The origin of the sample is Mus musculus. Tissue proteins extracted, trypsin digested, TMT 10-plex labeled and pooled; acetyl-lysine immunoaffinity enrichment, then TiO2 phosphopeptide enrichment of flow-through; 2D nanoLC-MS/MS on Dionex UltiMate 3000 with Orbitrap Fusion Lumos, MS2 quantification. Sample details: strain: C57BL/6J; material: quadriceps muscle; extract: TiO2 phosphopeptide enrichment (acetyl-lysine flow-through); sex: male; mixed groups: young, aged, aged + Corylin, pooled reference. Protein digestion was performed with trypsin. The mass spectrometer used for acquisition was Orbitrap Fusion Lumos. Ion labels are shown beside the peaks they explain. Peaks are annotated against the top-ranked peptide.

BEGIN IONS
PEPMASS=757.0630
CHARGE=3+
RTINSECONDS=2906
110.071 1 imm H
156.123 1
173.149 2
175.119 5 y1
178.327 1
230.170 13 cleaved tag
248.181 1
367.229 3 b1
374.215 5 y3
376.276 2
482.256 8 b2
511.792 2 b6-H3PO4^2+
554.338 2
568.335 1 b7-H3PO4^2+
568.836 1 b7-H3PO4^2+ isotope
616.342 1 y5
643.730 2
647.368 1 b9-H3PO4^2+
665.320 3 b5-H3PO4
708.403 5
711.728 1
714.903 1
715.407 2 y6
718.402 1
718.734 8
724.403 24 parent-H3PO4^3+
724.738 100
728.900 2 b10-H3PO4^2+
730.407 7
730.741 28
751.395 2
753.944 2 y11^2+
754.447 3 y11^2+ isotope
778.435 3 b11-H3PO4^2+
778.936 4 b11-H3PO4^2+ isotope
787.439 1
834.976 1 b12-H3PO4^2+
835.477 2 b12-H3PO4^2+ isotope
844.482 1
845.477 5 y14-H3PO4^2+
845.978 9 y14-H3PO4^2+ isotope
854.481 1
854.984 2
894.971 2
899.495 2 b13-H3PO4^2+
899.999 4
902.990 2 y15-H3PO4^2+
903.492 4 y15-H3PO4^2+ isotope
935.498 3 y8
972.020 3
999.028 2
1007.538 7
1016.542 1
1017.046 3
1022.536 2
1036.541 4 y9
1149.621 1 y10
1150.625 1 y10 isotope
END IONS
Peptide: [+229.1629]-HDGGS[+79.9663]K[+229.1629]ITGYVIEAQR
Confidence: 0.99
Theoretical neutral mass: 2268.1669 Da | Bond coverage: 10 of 15 | Species: Mus musculus | Precursor neutral mass: 2268.167 Da | Order not fixed by the main ion series: G3-S5, G9-Y10, I12-E13, A14-Q15